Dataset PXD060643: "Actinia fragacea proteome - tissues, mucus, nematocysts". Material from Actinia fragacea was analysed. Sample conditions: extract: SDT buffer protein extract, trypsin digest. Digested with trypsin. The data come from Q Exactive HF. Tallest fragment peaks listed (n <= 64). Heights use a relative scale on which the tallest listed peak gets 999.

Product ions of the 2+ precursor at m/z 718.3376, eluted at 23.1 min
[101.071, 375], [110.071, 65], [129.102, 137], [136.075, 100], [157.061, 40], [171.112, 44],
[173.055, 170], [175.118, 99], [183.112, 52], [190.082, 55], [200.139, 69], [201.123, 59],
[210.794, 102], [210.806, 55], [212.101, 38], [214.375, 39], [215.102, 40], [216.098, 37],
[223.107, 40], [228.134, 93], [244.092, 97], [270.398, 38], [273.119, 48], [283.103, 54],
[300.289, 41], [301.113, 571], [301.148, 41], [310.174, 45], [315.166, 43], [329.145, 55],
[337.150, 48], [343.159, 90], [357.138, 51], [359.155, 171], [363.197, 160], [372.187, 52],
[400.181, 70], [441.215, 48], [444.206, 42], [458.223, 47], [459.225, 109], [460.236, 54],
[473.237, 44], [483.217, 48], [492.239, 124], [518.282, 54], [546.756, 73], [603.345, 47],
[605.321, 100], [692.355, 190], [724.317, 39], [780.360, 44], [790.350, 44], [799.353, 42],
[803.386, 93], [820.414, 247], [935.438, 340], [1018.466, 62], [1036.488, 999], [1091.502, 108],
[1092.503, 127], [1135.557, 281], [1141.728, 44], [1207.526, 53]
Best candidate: GDQVTDQSLESTR (confident)
Elemental formula: C56H94N18O26 | Precursor mass error: +1.4 ppm | Matched intensity: 67% | Bonds covered: 10 of 12 | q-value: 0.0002 | Protein: Synaptosomal-associated protein (LOC116295592, A0A6P8I3A1) | Order not fixed by the main ion series: G1-D2, S11-T12
Labelled peaks:
175.12: y1
363.20: y3
492.24: y4
605.32: y5
692.36: y6
820.41: y7
935.44: y8
1036.49: y9
1135.56: y10
173.06: b2
301.11: b3
400.18: b4
803.39: y7-NH3
283.10: b3-H2O
483.22: b5-H2O
273.12: a3
372.19: a4
183.11: internal VT-H2O
200.14: internal QV-CO
201.12: internal VT
216.10: internal QS
228.13: internal QV
244.09: internal DQ
343.16: internal DQV
444.21: internal DQVT
458.22: internal QSLE
101.07: immonium Q